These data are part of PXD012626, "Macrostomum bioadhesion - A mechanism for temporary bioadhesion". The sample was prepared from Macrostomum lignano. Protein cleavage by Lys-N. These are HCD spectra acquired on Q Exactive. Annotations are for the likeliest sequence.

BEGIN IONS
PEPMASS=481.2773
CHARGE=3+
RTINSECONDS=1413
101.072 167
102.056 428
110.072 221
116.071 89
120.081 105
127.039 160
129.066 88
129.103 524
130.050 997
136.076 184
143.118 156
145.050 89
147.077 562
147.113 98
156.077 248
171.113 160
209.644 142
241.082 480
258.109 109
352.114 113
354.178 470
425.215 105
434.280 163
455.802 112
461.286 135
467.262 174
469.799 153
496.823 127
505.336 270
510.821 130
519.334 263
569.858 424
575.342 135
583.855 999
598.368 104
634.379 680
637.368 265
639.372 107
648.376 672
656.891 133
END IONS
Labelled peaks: 101.072 [immonium Q], 102.056 [immonium E], 129.066 [y(1)-H2O], 130.050 [y(1)-NH3], 143.118 [internal-AV-CO], 147.077 [y(1)], 171.113 [internal-AV], 258.109 [y(2)-H2O], 434.280 [b(7)++], 461.286 [b(8)-NH3++], 469.799 [b(8)++], 510.821 [b(9)-NH3++], 519.334 [b(9)++], 575.342 [b(10)-NH3++], 583.855 [b(10)++], 598.368 [b(5)], 639.372 [b(11)-H2O++], 648.376 [b(11)++]
Interpretation: KRLAELRAVEEQ (confidence 0.99)
Formula: C61H108N20O20
Calculated monoisotopic mass: 1440.8049 Da
Explained intensity: 51%
Bonds covered: 6 of 11
Stretches of unproven order: K1-E5, L6-R7